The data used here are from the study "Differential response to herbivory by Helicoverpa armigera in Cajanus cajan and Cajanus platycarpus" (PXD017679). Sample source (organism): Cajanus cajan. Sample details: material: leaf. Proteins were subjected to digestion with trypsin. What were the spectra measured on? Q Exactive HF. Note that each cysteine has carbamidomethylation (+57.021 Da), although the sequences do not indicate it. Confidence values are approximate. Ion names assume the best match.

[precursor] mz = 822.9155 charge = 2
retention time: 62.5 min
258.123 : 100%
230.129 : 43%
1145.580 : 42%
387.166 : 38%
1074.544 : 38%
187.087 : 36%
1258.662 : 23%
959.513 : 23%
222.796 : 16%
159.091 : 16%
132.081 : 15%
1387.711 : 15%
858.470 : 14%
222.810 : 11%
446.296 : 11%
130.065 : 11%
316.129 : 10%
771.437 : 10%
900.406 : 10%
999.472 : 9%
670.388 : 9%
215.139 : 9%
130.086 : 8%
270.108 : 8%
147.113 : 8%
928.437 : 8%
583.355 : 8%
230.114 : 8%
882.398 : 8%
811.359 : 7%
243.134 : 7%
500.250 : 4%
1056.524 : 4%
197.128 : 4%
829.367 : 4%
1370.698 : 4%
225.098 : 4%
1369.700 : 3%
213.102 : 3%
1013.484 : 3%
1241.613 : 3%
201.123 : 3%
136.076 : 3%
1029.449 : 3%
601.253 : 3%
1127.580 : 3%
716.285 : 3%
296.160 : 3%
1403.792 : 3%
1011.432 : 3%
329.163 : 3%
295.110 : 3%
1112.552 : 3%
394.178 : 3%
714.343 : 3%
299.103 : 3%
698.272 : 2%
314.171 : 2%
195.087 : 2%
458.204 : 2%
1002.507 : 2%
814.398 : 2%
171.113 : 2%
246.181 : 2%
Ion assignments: y1 +K at 147.113 | y2 +V at 246.181 | y4 +SL at 446.296 | y5 +H at 583.355 | y6 +S at 670.388 | y7 +T at 771.437 | y8 +S at 858.470 | y9 +T at 959.513 | y10 +D at 1074.544 | y11 +A at 1145.580 | y12 +L at 1258.662 | y13 +E at 1387.711 | b2 +AW at 258.123 | b3 +E at 387.166 | b4 +L at 500.250 | y1-NH3 at 130.086 | y10-H2O at 1056.524 | y13-H2O at 1369.700 | a2 at 230.129 | precursor-NH3^2 at 814.398 | internal SL at 201.123 | internal EL-CO at 215.139 | internal SH at 225.098 | internal EL at 243.134 | internal ELA-H2O at 296.160 | internal ELA at 314.171 | internal WE at 316.129 | imm W at 159.091 | y13-H2O M+1 at 1370.698
Ranked matches:
1. AWELADTSTSHSLVK, 99%
Modified residues: none
Formula: C72H113N19O25
Monoisotopic mass: 1643.8155 Da
Share of listed intensity explained: 69%
Backbone bonds with an ion: 12 of 14
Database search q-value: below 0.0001
Source protein: LOW protein: ammonium transporter 1-like protein (KK1_007198, A0A151U5G1)
Residues: 127-141
Measured neutral mass: 1643.816 Da
Order not fixed by the main ion series: A1-W2, S12-L13